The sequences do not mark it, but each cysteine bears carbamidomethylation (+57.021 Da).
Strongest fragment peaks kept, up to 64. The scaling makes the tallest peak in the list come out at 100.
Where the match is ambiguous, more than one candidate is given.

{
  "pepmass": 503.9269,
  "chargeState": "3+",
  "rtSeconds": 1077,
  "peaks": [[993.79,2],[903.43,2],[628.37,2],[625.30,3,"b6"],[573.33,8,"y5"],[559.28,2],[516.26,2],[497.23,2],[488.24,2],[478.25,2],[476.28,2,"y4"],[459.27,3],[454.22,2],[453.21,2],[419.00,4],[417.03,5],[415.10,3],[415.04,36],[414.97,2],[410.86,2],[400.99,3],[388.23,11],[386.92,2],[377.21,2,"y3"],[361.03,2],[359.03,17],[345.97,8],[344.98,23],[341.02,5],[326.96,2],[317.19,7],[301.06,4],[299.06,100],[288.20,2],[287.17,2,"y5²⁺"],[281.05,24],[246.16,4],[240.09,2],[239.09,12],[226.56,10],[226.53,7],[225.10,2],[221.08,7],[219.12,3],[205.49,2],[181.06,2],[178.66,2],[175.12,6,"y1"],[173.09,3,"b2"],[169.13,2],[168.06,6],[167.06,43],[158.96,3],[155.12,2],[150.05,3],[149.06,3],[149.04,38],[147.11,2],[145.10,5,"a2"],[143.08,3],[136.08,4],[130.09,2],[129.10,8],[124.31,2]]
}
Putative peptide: TALSHDPSQPVTTR
Confidence in the match: probable
Alternatives: nothing close
Formula: C63H104N20O23 | Calculated mass: 1508.7583 Da | Error: +0.4 ppm | Matched intensity: 6% | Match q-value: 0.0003 | Precursor neutral mass: 1508.759 Da

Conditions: The sample was obtained from Fomitopsis pinicola. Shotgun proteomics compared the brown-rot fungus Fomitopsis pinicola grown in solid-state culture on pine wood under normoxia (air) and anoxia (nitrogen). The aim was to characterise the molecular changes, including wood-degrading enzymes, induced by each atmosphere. Digestion protease: trypsin. MS used: Orbitrap Exploris 480.